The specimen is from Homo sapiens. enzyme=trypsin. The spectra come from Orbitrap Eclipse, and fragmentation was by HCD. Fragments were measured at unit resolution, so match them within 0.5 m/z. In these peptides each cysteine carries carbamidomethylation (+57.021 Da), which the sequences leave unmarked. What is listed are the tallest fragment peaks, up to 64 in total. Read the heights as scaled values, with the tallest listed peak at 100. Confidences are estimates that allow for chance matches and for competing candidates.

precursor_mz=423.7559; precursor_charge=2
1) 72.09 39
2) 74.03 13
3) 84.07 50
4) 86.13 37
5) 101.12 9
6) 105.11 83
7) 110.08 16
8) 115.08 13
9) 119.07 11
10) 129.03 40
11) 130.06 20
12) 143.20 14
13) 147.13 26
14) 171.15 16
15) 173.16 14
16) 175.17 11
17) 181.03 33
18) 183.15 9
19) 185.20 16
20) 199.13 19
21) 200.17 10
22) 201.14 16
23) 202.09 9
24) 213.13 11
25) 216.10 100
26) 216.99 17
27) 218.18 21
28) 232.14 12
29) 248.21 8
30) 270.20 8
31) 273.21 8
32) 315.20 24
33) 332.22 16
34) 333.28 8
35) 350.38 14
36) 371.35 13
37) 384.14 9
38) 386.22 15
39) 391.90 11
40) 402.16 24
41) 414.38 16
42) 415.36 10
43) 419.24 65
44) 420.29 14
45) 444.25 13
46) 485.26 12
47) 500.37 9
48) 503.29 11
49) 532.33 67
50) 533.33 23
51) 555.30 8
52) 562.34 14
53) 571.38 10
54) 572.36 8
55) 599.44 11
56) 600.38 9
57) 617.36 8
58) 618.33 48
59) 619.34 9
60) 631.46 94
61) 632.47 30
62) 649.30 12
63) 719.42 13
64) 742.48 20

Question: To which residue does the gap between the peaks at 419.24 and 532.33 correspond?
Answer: gap=113.09; residue=leucine or isoleucine (L/I); residue mass=113.08

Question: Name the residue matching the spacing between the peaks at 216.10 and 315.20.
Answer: A gap of 99.10 fits valine (V), residue mass 99.07.

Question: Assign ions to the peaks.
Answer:
b2	216.10
y6	631.46
y5	532.33
y4	419.24
y1-H2O	129.03
V immonium	72.09
L/I immonium	86.13
y6 iso1	632.47
y1	147.13
b3	315.20
y5 iso1	533.33
b2-NH3	199.13
y3	332.22
y4 iso1	420.29
a1	101.12

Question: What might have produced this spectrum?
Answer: KSVLSQGK (strong, 85%); else KTKSSPAK (very weak, 10%)
More than one peptide fits the precursor and some of the fragments.

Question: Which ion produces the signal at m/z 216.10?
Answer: The ion b2 accounts for m/z 216.10: the first 2 residues (KS), charge 1+.

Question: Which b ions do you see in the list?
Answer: b2 and b3.

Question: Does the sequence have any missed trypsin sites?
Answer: The enzyme failed to cut after K1, giving a count of 1.

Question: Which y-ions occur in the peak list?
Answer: y1, y3, y4, y5 and y6.